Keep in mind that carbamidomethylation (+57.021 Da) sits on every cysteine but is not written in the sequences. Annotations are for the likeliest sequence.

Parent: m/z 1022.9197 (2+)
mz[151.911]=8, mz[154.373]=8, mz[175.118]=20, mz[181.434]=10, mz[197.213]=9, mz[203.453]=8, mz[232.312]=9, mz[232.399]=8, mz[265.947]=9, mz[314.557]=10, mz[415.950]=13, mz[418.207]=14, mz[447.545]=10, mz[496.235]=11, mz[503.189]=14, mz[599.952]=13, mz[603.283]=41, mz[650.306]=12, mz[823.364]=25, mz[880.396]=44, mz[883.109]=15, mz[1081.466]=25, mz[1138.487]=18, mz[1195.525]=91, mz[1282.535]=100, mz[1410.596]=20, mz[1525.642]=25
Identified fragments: y1 +R (175.12), y3 +QD (418.21), y5 +GQ (603.28), y7 +GY (823.36), y8 +G (880.40), y11 +GGS (1081.47), y12 +G (1138.49), y13 +G (1195.53), y14 +S (1282.54), y15 +Q (1410.60), y16 +D (1525.64), b5-NH3 (503.19)
Possible sequences:
#1 GYGNQDQSGGGGSGGYGQQDR [high, 99%]
Mods: none; Calculated mass: 2043.8267 Da; Error: -0.9 ppm; Bonds covered: 11 of 20; Measured neutral mass: 2043.825 Da

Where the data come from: The material is from Homo sapiens. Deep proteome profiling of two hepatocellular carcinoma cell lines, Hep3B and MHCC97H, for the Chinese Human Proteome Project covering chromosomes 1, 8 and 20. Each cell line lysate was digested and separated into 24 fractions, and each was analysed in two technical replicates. Recorded for this sample: run type: fraction series; strain: Hep3B; material: cells; health: hepatocellular carcinoma; method: Q Exactive, data-dependent LC-MS/MS; fraction: fraction 14. Fragmentation was carried out by HCD.